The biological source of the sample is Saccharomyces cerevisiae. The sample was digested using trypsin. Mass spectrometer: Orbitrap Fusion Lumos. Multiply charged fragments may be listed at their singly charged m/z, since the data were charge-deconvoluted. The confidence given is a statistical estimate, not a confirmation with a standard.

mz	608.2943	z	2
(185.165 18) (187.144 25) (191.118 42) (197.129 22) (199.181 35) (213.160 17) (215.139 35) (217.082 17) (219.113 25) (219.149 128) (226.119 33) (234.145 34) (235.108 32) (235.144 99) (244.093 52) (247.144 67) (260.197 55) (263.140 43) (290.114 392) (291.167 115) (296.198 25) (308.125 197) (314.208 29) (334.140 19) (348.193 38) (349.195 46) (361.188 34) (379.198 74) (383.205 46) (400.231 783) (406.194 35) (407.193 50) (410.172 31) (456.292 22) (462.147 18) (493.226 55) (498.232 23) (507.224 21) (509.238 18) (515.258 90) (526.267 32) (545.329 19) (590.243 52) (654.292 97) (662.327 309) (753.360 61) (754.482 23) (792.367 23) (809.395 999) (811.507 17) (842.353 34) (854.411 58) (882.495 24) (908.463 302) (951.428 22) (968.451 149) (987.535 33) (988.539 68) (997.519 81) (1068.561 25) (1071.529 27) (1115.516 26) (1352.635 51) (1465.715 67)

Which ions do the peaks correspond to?
400.231: y3, 515.258: y4, 662.327: y5, 809.395: y6, 908.463: y7, 1071.529: y8, 308.125: b3, 407.193: b4, 383.205: y3-NH3, 498.232: y4-NH3, 792.367: y6-NH3, 290.114: b3-H2O, 379.198: a4, 219.149: int VF-CO, 226.119: int PQ, 235.144: int YV-CO, 247.144: int VF, 263.140: int YV, 410.172: int FFD, 507.224: int FFDP, 509.238: int VFFD

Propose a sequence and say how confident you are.
1. GSYVFFDPQR (99%)

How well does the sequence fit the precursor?
Expected m/z 608.2933; deviation +1.7 ppm.

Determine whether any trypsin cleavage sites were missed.
None present.

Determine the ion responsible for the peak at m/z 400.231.
The signal at m/z 400.231 is annotated y3: the last 3 residues (PQR), charge 1+.